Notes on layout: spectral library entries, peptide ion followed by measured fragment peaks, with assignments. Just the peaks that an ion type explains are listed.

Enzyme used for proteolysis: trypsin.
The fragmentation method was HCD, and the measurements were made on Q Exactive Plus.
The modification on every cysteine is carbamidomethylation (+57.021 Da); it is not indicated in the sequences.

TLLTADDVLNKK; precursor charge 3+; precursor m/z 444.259
(187.1427 100.0) a2
(187.1066 44.8) internal-DV-CO
(215.1374 29.9) b2
(129.1014 28.8) y1-H2O
(147.1118 21.7) y1
(831.4510 14.7) y7
(130.0855 12.0) y1-NH3
(902.4875 12.0) y8
(197.1270 11.4) b2-H2O
(145.0961 10.9) internal-TA-CO
(173.0908 8.0) internal-TA
(215.1026 7.2) internal-DV
(389.2472 7.2) y3
(416.2283 6.3) y7++
(601.3991 6.3) y5
(502.3320 6.1) y4
(716.4265 5.6) y6
Certainty: very strong

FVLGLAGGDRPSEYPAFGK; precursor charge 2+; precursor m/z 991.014
(519.2903 100.0) y5
(1462.7242 92.0) b14
(136.0752 87.6) immonium Y
(351.2007 80.7) y3
(1451.6818 74.6) y14
(1380.6532 68.9) y13
(219.1484 67.0) a2
(204.1334 65.0) y2
(1299.6622 61.4) b13
(247.1429 60.7) b2
(867.9415 57.8) y17++
(147.1121 55.3) y1
(1621.7936 48.2) y16
(1630.8119 44.7) b16
(811.3920 38.8) y7
(1434.7313 34.2) a14
(169.0966 29.8) internal-PA
(171.1117 28.3) internal-LG
(417.2499 28.2) b4
(982.4952 28.2) precursor-NH3++
(186.1225 28.0) y2-H2O
(682.3564 27.7) y6
(1777.8986 25.7) b17
(1151.5751 24.2) y10
(995.4814 23.8) y9
(1323.6177 23.3) y12
Certainty: very strong

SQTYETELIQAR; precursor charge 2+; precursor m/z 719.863
(199.1802 100.0) internal-LI-CO
(216.0976 96.6) b2
(830.4717 89.5) y7
(959.5148 86.3) y8
(1223.6255 78.2) y10
(1122.5767 72.2) y9
(227.1752 52.1) internal-LI
(175.1189 51.6) y1
(600.3810 43.9) y5
(299.1349 37.9) b3-H2O
(729.4237 35.8) y6
(317.1450 34.3) b3
(374.2141 33.1) y3
(237.1228 32.2) internal-TY-CO
(487.2969 26.7) y4
(136.0758 22.3) immonium Y
(199.0708 22.1) b2-NH3
(246.1559 18.4) y2
(941.5031 18.4) y8-H2O
(300.1189 18.3) b3-NH3
(265.1176 15.1) internal-TY
Certainty: very strong

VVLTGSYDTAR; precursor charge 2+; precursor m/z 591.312
(86.0964 100.0) immonium L/I
(171.1480 37.9) a2
(296.1948 32.0) internal-VLT-H2O
(199.1428 28.4) b2
(870.3893 27.7) y8
(983.4723 24.8) y9
(769.3414 22.1) y7
(175.1179 13.5) y1
(136.0748 11.3) immonium Y
(314.2051 8.3) internal-VLT
(347.1983 6.1) y3
Certainty: very strong

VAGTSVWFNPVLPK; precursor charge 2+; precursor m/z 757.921
(120.0804 100.0) immonium F
(244.1642 88.3) y2
(129.1017 70.8) y1-H2O
(1000.5622 67.6) y8
(147.1120 42.3) y1
(171.1119 41.0) b2
(143.1172 39.0) a2
(228.1326 30.8) b3
(553.3707 28.2) y5
(814.4798 26.1) y7
(130.0859 24.1) y1-NH3
(200.1378 21.5) a3
(398.2040 19.1) b5-H2O
Certainty: very strong

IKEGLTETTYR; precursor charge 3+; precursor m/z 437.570
(540.2748 100.0) y4
(175.1182 54.2) y1
(439.2276 50.8) y3
(669.3158 43.9) y5
(338.1800 33.1) y2
(102.0548 30.7) immonium E
(143.1171 26.6) internal-GL-CO
(651.3065 24.5) y5-H2O
(203.1017 19.5) internal-TT
(136.0749 18.7) immonium Y
(770.3653 14.3) y6
(185.0911 13.7) internal-TT-H2O
(258.1441 13.4) internal-KE
(197.1276 13.3) internal-LT-H2O
(187.1431 12.8) internal-LT-CO
(231.0970 12.5) internal-TE
(171.1116 12.4) internal-GL
(321.1534 12.2) y2-NH3
(213.0859 11.9) internal-TE-H2O
(215.1374 11.2) internal-LT
(428.2465 10.6) b4
(240.1322 10.0) internal-KE-H2O
(187.0702 9.5) internal-EG
Certainty: very strong